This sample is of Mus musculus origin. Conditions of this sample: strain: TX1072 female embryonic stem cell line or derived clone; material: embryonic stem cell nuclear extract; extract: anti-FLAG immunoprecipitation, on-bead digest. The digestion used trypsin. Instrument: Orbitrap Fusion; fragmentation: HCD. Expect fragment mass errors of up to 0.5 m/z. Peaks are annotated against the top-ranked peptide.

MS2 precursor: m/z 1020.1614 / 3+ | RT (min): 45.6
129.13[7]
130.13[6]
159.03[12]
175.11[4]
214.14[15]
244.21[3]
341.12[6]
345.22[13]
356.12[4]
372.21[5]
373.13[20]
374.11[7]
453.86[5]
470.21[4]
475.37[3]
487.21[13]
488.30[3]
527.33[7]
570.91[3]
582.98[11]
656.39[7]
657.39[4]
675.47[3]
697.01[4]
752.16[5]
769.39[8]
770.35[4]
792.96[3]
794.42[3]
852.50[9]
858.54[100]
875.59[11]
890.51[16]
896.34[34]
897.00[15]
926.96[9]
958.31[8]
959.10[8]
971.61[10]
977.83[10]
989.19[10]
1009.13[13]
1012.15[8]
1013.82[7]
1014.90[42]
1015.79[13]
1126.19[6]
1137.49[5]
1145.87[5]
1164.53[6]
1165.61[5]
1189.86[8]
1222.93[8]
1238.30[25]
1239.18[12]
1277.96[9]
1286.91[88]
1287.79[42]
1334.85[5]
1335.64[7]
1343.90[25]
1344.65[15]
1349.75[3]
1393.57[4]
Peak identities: y1-18 at 129.13; Imm-W at 159.03; a2 at 345.22; b2 at 373.13; b2 isotope at 374.11; y7^2+ at 453.86; b3-17 at 470.21; b3 at 487.21; b3 isotope at 488.30; y4 at 527.33; y9^2+ at 582.98; y5 at 656.39; y5 isotope at 657.39; y6 at 769.39; y6 isotope at 770.35; y21^3+ at 858.54; y22^3+ at 896.34; y23^3+ at 958.31; b23^3+ at 971.61; b18^2+ at 1145.87; y9 at 1164.53; y9 isotope at 1165.61; y19^2+ at 1189.86; y20^2+ at 1238.30; y21-18^2+ or y21-17^2+ at 1277.96; y21^2+ at 1286.91; y22^2+ at 1343.90
Interpretation: WWNPPQEKTIEEQLDEEHLESHRK, very strong, 99%
Modifications: none; Elemental formula: C135H200N38O44; Share of listed intensity explained: 57%; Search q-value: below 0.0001; Residues whose order the peaks leave open: Q6-D15, S21-R23